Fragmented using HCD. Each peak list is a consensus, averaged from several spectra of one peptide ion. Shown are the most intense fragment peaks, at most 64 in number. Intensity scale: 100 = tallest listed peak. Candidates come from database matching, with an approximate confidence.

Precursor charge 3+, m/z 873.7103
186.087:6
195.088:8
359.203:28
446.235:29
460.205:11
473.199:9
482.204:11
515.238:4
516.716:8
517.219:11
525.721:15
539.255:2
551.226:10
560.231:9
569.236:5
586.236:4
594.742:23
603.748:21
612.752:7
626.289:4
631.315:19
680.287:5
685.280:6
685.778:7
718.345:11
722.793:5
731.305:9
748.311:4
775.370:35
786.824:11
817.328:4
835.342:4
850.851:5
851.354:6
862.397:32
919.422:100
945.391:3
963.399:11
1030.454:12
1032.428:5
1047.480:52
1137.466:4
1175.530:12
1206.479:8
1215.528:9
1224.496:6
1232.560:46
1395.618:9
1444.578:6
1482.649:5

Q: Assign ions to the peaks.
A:
359.203: y3
446.235: y4
631.315: y6
718.345: y7
775.370: y8
862.397: y9
919.422: y10
1047.480: y11
1175.530: y12
1232.560: y13
1395.618: y14
1482.649: y15
195.088: b2
460.205: b4
748.311: b8
835.342: b9
963.399: b10
482.204: b10^2+
525.721: b11^2+
1137.466: b12
569.236: b12^2+
1224.496: b13
612.752: b13^2+
1444.578: b15
722.793: b15^2+
786.824: b16^2+
850.851: b17^2+
1030.454: y11-NH3
515.238: y11-H2O^2+
1215.528: y13-NH3
817.328: b9-H2O
945.391: b10-H2O
473.199: b10-H2O^2+
1032.428: b11-H2O
516.716: b11-H2O^2+
560.231: b12-H2O^2+
1206.479: b13-H2O
603.748: b13-H2O^2+
685.280: b14-H2O^2+
186.087: internal GQ
685.778: b14-H2O^2+ iso1
851.354: b17^2+ iso1

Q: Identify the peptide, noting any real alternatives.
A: HGQHGSGSSQSSSYGQQGSGSGQSPSR
Match probability: 0.99